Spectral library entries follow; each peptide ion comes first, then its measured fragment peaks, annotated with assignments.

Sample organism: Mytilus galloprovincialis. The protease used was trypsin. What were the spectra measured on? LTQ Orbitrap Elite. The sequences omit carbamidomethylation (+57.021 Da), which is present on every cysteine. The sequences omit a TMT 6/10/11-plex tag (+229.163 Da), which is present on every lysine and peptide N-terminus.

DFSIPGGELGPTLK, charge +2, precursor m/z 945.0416
1782.766: 4
1533.313: 3
1463.819: 3
1446.431: 3
1428.414: 3
1385.573: 3
1271.758: 3
1228.642: 3
1197.701: 36 [y10]
1167.353: 3
1100.643: 4 [y9]
1032.510: 8 [b8]
1026.747: 2
968.336: 3
923.762: 2
887.494: 3
857.563: 5 [y6]
754.267: 3
744.480: 25 [y5]
692.381: 25 [b4]
687.460: 19 [y4]
674.367: 6 [b4-H2O]
670.884: 3
664.386: 29 [a4]
646.372: 4
625.291: 4
579.296: 100 [b3]
571.045: 2
561.287: 17 [b3-H2O]
557.630: 2
551.301: 29 [a3]
492.264: 30 [b2]
489.358: 12 [y2]
483.255: 3
464.269: 18 [a2]
454.228: 3 [internal PGGEL]
426.236: 5
423.514: 2
398.165: 3
376.855: 2
376.275: 27 [y1]
345.196: 41 [b1]
341.145: 17 [internal PGGE]
312.155: 2
273.211: 7
261.268: 48
259.261: 59
257.267: 46
257.255: 69
256.127: 3 [internal GPT]
253.254: 44
253.241: 33
251.247: 48
244.092: 3 [internal GGE]
230.170: 57 [intact tag]
212.102: 4 [internal PGG]
199.106: 2 [internal PT]
188.159: 5
186.152: 3
174.430: 2
155.081: 5 [internal PG]
141.102: 2
120.080: 3 [immonium F]
110.071: 3
Confidence: high, 99%